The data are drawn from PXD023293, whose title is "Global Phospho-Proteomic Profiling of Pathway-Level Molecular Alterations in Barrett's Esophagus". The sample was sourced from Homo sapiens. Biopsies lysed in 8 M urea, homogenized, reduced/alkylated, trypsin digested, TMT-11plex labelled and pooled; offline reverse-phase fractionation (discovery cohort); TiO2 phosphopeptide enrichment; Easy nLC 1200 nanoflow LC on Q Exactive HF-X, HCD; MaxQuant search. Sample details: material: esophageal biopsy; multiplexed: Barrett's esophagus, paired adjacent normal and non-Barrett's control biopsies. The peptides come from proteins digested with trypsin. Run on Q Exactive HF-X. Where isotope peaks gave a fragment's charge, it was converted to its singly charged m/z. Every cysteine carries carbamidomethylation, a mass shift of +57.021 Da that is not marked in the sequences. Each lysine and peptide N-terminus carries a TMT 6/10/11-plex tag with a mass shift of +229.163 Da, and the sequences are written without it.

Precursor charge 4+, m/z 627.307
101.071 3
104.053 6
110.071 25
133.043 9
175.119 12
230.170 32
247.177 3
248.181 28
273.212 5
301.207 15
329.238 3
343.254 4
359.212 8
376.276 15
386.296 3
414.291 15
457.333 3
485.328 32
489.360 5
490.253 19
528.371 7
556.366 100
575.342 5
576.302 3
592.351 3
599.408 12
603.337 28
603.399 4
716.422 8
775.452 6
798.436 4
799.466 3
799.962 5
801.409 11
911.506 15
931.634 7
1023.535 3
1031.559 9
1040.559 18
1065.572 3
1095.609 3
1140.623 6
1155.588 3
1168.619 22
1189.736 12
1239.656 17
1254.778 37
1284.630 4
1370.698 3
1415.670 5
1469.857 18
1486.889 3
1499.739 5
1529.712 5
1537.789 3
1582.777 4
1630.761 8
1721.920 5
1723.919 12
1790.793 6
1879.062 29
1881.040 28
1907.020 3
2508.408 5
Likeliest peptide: EMLICTNMEDLREQTHTR
Confidence: 99%
Mods: only the fixed ones; Share of listed intensity explained: 28%; Cleavages seen: 11 of 17; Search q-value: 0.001; Protein match: Septin-10 (SEPTIN10, Q9P0V9); Residues: 300-317; Species: Homo sapiens; Measured neutral mass: 2505.199 Da; Residues whose order the peaks leave open: L11-T17
What each peak is: [(175.119, "y1"), (1040.559, "y8"), (1155.588, "y9"), (1284.630, "y10"), (1415.670, "y11"), (1529.712, "y12"), (1630.761, "y13"), (1790.793, "y14"), (359.212, "b1"), (490.253, "b2"), (603.337, "b3"), (716.422, "b4"), (1023.535, "y8-NH3"), (575.342, "a3"), (101.071, "Q immonium"), (104.053, "M immonium"), (110.071, "H immonium"), (133.043, "C(cam) immonium"), (230.170, "cleaved tag")]